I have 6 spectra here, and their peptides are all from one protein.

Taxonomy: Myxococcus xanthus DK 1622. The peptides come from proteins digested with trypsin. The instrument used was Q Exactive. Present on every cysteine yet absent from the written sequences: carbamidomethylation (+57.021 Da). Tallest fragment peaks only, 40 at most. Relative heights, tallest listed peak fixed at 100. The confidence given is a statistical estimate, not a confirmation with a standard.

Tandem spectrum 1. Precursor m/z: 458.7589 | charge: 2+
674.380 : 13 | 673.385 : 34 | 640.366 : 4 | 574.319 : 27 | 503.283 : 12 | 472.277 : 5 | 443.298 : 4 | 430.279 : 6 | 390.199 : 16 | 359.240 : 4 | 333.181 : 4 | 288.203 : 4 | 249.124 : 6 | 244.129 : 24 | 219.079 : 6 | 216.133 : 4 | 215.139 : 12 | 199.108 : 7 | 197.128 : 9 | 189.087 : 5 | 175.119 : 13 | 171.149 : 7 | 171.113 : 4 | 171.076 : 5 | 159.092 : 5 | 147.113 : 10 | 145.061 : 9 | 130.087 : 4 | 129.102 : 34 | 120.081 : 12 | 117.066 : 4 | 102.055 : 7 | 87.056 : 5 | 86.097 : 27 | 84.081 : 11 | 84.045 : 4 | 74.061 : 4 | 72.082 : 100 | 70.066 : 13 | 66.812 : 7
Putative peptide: SGVVAIGGEK
Reliability: confident, 99%
Other contenders: -
Labelled peaks: 72.082 = imm. V | 84.045 = imm. E-18 | 84.081 = imm. K-17 | 86.097 = imm. L/I | 102.055 = imm. E | 117.066 = a2 | 129.102 = y1-18 | 130.087 = y1-17 | 145.061 = b2 | 147.113 = y1 | 171.113 = internal VA | 216.133 = a3 | 244.129 = b3 | 390.199 = y4 | 503.283 = y5 | 574.319 = y6 | 673.385 = y7

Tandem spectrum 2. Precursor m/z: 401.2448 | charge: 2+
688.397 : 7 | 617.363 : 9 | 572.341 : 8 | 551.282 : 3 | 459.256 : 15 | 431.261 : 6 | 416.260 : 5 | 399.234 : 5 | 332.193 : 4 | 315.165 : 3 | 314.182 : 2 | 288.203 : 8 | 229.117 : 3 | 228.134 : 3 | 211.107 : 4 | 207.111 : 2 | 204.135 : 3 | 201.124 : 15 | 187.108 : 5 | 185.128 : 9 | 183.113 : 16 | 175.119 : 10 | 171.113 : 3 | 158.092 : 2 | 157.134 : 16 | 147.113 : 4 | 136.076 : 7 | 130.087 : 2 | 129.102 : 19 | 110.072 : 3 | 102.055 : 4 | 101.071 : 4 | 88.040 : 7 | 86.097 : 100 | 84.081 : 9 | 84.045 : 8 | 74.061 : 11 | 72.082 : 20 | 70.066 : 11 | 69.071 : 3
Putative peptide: IASVVQGK
Reliability: confident, 99%
Other contenders: -
Labelled peaks: 72.082 = imm. V | 84.045 = imm. Q-17 | 84.081 = imm. K-17 | 86.097 = imm. L/I | 101.071 = imm. Q | 129.102 = y1-18 | 130.087 = y1-17 | 147.113 = y1 | 157.134 = a2 | 185.128 = b2 | 187.108 = y2-17 | 204.135 = y2 | 228.134 = internal VQ | 314.182 = y3-18 | 315.165 = y3-17 | 332.193 = y3 | 431.261 = y4 | 617.363 = y6 | 688.397 = y7

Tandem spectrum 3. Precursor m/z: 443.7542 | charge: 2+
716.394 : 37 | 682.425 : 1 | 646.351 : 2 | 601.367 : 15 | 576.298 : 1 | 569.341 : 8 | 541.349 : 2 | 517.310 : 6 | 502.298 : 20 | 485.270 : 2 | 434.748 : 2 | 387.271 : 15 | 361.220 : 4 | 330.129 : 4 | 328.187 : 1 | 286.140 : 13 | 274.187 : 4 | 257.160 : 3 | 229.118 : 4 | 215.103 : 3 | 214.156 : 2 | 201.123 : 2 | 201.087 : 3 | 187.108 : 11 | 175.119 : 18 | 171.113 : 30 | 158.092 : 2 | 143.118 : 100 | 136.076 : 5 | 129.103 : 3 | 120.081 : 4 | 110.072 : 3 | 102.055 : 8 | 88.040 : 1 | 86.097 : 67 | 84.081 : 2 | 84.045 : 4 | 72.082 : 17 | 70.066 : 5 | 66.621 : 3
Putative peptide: GLDVDLVR
Reliability: confident, 99%
Other contenders: -
Labelled peaks: 72.082 = imm. V | 86.097 = imm. L/I | 88.040 = imm. D | 143.118 = a2 | 158.092 = y1-17 | 171.113 = b2 | 175.119 = y1 | 187.108 = internal DV-28 | 201.123 = internal LD-28 | 215.103 = internal DV | 229.118 = internal LD | 257.160 = y2-17 | 274.187 = y2 | 286.140 = b3 | 328.187 = internal LDV | 330.129 = internal DVD | 387.271 = y3 | 434.748 = parent-18(2+) | 485.270 = y4-17 | 502.298 = y4 | 601.367 = y5 | 716.394 = y6

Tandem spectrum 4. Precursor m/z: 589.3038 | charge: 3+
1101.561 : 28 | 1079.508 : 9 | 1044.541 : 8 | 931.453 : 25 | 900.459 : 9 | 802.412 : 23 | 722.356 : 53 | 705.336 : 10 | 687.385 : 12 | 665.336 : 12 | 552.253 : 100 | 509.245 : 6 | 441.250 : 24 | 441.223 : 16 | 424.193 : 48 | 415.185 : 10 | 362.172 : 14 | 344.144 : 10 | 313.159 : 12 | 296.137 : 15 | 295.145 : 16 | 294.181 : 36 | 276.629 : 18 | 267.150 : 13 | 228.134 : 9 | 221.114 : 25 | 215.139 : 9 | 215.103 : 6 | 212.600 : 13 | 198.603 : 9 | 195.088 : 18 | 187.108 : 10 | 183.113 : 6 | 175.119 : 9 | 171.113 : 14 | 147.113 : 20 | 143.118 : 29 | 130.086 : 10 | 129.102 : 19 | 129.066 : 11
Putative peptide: HGTQQLGLEDVFFFK
Reliability: confident, 99%
Other contenders: -
Labelled peaks: 129.102 = y1-18 | 130.086 = y1-17 | 143.118 = internal LG-28 | 147.113 = y1 | 171.113 = internal LG | 187.108 = internal DV-28 | 195.088 = b2 | 212.600 = b4(2+) | 215.103 = internal DV | 267.150 = internal FF-28 | 276.629 = b5(2+) | 294.181 = y2 | 295.145 = internal FF | 296.137 = b3 | 344.144 = internal EDV | 362.172 = internal DVF | 415.185 = internal GLED | 424.193 = b4 | 441.250 = y3 | 552.253 = b5 | 665.336 = b6 | 687.385 = y5 | 705.336 = b7-17 | 722.356 = b7 | 802.412 = y6 | 931.453 = y7 | 1044.541 = y8 | 1079.508 = b10 | 1101.561 = y9

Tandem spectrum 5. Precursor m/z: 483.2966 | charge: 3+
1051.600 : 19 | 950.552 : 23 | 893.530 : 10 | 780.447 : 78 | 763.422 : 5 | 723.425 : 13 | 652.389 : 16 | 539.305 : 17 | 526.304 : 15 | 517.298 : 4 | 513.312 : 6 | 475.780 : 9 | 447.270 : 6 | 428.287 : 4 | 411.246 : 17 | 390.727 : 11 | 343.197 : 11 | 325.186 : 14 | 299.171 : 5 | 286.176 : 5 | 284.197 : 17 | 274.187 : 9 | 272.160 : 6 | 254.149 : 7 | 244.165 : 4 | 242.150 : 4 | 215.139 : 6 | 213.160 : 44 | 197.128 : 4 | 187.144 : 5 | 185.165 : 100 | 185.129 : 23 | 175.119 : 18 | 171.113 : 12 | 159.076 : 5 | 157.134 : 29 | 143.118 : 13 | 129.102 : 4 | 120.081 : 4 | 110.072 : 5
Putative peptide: IVALTGIGALQHVR
Reliability: confident, 99%
Other contenders: -
Labelled peaks: 110.072 = imm. H | 143.118 = internal VA-28 | 157.134 = internal AL-28 | 159.076 = internal TG | 171.113 = internal VA | 175.119 = y1 | 185.129 = internal AL | 185.165 = a2 | 187.144 = internal LT-28 | 197.128 = internal LT-18 | 213.160 = b2 | 215.139 = internal LT | 242.150 = internal LQ | 254.149 = internal LTG-18 | 272.160 = internal LTG | 274.187 = y2 | 284.197 = b3 | 286.176 = internal ALT | 299.171 = internal GIGA | 343.197 = internal ALTG | 390.727 = y7(2+) | 411.246 = y3 | 447.270 = y8(2+) | 475.780 = y9(2+) | 517.298 = y10-18(2+) | 526.304 = y10(2+) | 539.305 = y4 | 652.389 = y5 | 723.425 = y6 | 763.422 = y7-17 | 780.447 = y7 | 893.530 = y8 | 950.552 = y9 | 1051.600 = y10

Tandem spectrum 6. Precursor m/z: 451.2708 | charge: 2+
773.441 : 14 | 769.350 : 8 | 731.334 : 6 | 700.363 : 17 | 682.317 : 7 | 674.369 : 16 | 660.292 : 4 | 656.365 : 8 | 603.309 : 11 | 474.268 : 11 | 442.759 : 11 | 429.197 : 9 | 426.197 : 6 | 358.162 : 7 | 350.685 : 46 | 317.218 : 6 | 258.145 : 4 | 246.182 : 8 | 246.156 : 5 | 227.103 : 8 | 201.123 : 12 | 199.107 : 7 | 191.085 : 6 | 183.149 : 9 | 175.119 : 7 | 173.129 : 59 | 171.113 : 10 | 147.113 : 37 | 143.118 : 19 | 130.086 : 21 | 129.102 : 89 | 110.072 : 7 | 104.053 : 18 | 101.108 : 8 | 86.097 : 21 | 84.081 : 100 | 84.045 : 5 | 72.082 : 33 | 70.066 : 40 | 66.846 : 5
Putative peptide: KVEEVAVK
Reliability: confident, 99%
Other contenders: -
Labelled peaks: 72.082 = imm. V | 84.045 = imm. E-18 | 84.081 = imm. K-17 | 101.108 = a1 | 129.102 = y1-18 | 130.086 = y1-17 | 147.113 = y1 | 246.182 = y2 | 317.218 = y3 | 358.162 = internal VEE | 429.197 = internal EEVA | 442.759 = parent-17(2+) | 656.365 = b6 | 674.369 = y6 | 773.441 = y7

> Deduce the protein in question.
Alanine--tRNA ligase (alaS, Q1D084).

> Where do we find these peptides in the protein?
IASVVQGK (249-256), HGTQQLGLEDVFFFK (327-341), GLDVDLVR (428-435), IVALTGIGALQHVR (715-728), KVEEVAVK (765-772), SGVVAIGGEK (819-828).

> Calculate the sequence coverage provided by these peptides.
They cover 63 of 898 residues (7%).